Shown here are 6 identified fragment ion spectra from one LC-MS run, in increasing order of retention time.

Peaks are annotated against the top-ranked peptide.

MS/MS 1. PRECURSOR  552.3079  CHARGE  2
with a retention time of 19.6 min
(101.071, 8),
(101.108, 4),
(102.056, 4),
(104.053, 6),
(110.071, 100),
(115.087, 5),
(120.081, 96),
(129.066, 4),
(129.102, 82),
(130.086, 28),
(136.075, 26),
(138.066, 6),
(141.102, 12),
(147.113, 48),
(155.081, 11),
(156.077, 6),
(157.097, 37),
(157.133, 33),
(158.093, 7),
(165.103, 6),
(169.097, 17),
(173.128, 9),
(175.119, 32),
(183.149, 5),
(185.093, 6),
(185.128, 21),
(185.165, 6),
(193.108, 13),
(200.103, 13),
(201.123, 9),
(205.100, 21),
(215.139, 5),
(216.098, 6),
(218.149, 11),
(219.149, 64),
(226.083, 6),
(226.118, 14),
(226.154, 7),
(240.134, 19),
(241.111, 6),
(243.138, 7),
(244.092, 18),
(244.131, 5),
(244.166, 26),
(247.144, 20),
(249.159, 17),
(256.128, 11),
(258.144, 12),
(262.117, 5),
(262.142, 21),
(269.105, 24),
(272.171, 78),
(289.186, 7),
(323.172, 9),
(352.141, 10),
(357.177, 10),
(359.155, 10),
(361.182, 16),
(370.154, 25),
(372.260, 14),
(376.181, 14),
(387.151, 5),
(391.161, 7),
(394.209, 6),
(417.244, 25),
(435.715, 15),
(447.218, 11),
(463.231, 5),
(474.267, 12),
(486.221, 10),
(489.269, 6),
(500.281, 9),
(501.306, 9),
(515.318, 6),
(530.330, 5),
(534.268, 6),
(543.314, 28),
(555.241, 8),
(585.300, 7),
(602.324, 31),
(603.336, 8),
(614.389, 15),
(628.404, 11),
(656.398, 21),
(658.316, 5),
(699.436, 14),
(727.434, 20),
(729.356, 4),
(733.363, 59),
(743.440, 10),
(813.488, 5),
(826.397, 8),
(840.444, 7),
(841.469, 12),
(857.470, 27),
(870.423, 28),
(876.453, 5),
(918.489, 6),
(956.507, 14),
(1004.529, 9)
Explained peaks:
101.108  Imm-K
102.056  Imm-E
120.081  Imm-F
129.102  y(1)-H2O
130.086  y(1)-NH3
147.113  y(1)
219.149  a(2)
226.154  y(2)-H2O
244.166  y(2)
247.144  b(2)
357.177  internal NEL
361.182  b(3)
372.260  y(3)
391.161  internal FNE
486.221  internal NELE
501.306  y(4)
585.300  b(5)-H2O
614.389  y(5)
743.440  y(6)
840.444  y(7)-NH3
857.470  y(7)
1004.529  y(8)
Putative peptide: VFNELEKPK
P(correct): 99%
Other possibilities: none
Calculated mass: 1102.6023 Da
Backbone bonds with an ion: 8 of 8
Observed mass: 1102.601 Da

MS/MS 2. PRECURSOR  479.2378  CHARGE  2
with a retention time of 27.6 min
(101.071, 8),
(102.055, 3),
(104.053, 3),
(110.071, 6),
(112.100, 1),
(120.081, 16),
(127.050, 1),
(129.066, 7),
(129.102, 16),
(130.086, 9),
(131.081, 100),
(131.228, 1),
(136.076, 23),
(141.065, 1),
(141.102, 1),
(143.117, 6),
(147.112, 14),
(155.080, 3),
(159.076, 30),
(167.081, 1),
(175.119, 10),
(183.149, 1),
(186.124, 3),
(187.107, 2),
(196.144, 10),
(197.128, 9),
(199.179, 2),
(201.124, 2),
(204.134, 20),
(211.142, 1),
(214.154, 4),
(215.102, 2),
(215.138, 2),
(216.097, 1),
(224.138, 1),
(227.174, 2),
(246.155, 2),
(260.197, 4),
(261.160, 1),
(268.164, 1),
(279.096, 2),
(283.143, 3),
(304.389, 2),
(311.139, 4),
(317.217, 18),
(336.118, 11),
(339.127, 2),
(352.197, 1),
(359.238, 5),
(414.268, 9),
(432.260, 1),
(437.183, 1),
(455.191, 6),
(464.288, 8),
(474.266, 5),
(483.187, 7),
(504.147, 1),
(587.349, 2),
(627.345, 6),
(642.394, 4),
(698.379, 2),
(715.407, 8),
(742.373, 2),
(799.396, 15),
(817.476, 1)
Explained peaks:
101.071  internal AG-CO
120.081  Imm-F
129.066  internal AG
129.102  y(1)-H2O
130.086  y(1)-NH3
131.081  a(2)
136.076  Imm-Y
141.065  b(2)-H2O
147.112  y(1)
159.076  b(2)
186.124  y(2)-H2O
187.107  y(2)-NH3
204.134  y(2)
216.097  b(3)
261.160  internal FL
279.096  internal DY
283.143  internal YF-CO
311.139  internal YF
317.217  y(3)
336.118  internal GDY
464.288  y(4)
483.187  internal GDYF
627.345  y(5)
742.373  y(6)
799.396  y(7)
Putative peptide: SAGDYFLGK
P(correct): 99%
Other possibilities: none
Calculated mass: 956.4603 Da
Backbone bonds with an ion: 7 of 8
Observed mass: 956.461 Da

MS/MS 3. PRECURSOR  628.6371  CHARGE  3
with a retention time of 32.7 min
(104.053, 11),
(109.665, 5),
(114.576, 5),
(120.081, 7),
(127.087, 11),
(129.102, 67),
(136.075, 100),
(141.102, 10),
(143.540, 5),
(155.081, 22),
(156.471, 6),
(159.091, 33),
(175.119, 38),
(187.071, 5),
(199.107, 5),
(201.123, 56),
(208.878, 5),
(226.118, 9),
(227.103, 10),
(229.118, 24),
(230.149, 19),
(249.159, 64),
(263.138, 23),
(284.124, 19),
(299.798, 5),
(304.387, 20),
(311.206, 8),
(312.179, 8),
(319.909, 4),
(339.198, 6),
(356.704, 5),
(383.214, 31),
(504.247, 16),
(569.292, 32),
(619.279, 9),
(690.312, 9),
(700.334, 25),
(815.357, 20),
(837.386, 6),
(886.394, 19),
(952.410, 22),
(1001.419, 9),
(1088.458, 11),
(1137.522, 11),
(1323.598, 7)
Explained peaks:
104.053  Imm-M
159.091  Imm-W
175.119  y(1)
201.123  a(2)
226.118  internal PAG
229.118  b(2)
312.179  y(2)
383.214  y(3)
569.292  y(4)
700.334  y(5)
815.357  y(6)
886.394  y(7)
1001.419  y(8)
1088.458  y(9)
Putative peptide: DLTKPAGLSDADMWAHR
P(correct): 90%
Other possibilities: none
Calculated mass: 1882.8996 Da
Backbone bonds with an ion: 10 of 16
Observed mass: 1882.889 Da
Probably co-isolated: LYGPEWGKDFADNQSR, charge 3, m/z 628.30; its peaks: y(5) 619.279, y(6) 690.312, y(7) 837.386, y(8) 952.410, y(10) 1137.522, y(11) 1323.598

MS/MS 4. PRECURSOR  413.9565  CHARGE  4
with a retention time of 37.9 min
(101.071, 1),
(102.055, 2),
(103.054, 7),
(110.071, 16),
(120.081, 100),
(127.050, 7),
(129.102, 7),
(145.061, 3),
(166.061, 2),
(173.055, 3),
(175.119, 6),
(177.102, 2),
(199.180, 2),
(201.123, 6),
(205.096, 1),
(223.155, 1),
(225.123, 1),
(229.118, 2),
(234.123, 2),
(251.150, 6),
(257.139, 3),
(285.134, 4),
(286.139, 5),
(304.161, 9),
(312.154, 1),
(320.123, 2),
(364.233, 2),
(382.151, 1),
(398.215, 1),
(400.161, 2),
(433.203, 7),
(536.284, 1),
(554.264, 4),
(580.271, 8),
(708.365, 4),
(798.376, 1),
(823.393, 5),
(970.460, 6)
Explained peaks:
102.055  Imm-E
110.071  Imm-H
120.081  Imm-F
145.061  internal GD-CO
173.055  internal GD
175.119  y(1)
177.102  a(2)
201.123  internal DL-CO
205.096  b(2)
223.155  internal LH-CO
229.118  internal DL
251.150  internal LH
257.139  internal HF-CO
285.134  internal HF
286.139  internal GDL
304.161  y(2)
320.123  b(3)
364.233  internal LLH
398.215  internal LHF
400.161  internal HFD
433.203  b(4)
554.264  y(8) 2+
580.271  y(4)
708.365  y(5)
823.393  y(6)
970.460  y(7)
Putative peptide: FGDLLHFDKFEER
P(correct): 99%
Other possibilities: none
Calculated mass: 1651.7995 Da
Backbone bonds with an ion: 10 of 12
Observed mass: 1651.797 Da

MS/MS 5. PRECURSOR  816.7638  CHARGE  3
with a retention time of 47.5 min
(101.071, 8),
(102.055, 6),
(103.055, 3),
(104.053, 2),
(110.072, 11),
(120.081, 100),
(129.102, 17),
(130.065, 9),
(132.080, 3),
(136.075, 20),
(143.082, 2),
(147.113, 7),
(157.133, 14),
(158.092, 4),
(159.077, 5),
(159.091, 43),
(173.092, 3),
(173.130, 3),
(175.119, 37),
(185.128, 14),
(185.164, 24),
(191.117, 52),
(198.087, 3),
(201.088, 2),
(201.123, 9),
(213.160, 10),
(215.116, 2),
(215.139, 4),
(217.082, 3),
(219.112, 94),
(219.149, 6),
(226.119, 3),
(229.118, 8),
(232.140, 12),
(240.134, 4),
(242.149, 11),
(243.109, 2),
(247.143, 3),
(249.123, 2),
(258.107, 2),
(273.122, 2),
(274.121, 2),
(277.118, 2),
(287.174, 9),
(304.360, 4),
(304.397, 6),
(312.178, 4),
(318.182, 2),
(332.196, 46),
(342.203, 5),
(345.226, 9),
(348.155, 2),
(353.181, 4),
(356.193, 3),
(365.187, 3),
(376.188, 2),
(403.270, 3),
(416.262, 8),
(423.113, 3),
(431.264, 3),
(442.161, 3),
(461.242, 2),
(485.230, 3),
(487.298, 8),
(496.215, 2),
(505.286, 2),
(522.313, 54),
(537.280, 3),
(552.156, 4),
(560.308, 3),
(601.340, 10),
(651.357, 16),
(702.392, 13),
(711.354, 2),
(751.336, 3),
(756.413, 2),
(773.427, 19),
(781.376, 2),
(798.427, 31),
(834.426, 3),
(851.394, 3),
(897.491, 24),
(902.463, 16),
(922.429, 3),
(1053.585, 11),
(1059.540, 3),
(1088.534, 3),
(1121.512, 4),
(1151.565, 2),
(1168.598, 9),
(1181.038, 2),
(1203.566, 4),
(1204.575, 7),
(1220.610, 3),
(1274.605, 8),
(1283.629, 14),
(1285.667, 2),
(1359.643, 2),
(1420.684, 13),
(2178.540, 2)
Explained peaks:
101.071  Imm-Q
102.055  Imm-E
110.072  Imm-H
120.081  Imm-F
157.133  internal AL-CO
158.092  y(1)-NH3
175.119  y(1)
185.128  internal AL
185.164  internal LV-CO
191.117  a(2)
201.123  internal VE-CO
213.160  internal LV
219.112  b(2)
219.149  internal VF-CO
229.118  internal VE
242.149  internal LQ
243.109  internal QN
247.143  internal VF
249.123  internal FE-CO
277.118  internal FE
312.178  y(2)
332.196  b(3)
342.203  internal LVE
356.193  internal LQN
376.188  internal VFE
403.270  a(4)
431.264  b(4)
505.286  y(4)-NH3
522.313  y(4)
560.308  b(5)
651.357  y(5)
798.427  y(6)
897.491  y(7)
1053.585  y(9)
1168.598  y(10)
1283.629  y(11)
1420.684  y(12)
Putative peptide: FALVELQNLHDDGVVFEPIHR
P(correct): 99%
Other possibilities: none
Calculated mass: 2447.2597 Da
Backbone bonds with an ion: 14 of 20
Observed mass: 2447.270 Da

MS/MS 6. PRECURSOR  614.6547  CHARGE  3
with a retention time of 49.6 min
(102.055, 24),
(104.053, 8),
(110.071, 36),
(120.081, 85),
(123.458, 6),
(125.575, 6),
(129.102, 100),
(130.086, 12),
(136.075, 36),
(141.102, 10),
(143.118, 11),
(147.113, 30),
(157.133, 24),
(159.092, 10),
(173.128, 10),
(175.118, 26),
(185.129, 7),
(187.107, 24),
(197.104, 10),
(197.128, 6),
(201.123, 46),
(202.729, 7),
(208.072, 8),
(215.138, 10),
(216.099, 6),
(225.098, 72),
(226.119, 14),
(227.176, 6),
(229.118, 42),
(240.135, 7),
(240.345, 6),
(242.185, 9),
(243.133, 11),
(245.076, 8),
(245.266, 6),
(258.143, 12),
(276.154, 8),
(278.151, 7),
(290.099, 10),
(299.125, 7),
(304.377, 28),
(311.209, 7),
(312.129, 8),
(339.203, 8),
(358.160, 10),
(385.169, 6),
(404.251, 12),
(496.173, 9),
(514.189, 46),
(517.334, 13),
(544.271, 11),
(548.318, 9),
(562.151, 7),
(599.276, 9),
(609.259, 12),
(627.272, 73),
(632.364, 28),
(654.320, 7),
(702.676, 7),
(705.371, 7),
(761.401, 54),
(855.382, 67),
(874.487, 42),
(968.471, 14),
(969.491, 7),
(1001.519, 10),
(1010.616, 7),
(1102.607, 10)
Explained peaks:
102.055  Imm-E
110.071  Imm-H
129.102  y(1)-H2O
130.086  y(1)-NH3
147.113  y(1)
197.104  a(2)
201.123  internal DI-CO
215.138  internal LE-CO
225.098  b(2)
227.176  internal IL
229.118  internal DI
242.185  internal LK
243.133  internal LE
245.076  internal ED
258.143  y(2)-H2O
276.154  y(2)
290.099  internal SSD
312.129  b(3)
358.160  internal LED
404.251  y(3)
496.173  b(5)-H2O
514.189  b(5)
517.334  y(4)
599.276  a(6)
609.259  b(6)-H2O
627.272  b(6)
632.364  y(5)
761.401  y(6)
855.382  b(8)
874.487  y(7)
968.471  b(9)
1102.607  y(9)
Putative peptide: SHSSDILDLLEDLKEK
P(correct): 99%
Other possibilities: none
Calculated mass: 1840.9418 Da
Backbone bonds with an ion: 13 of 15
Observed mass: 1840.942 Da

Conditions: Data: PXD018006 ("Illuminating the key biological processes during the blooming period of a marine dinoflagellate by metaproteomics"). Sampled organism(s): Prorocentrum donghaiense. Sample conditions: material: cells (field phytoplankton); setting: coastal sea, dinoflagellate bloom area; extract: tryptic peptides, high-pH reversed-phase fraction. The digestion used trypsin. MS instrument: Q Exactive HF | fragmentation: HCD.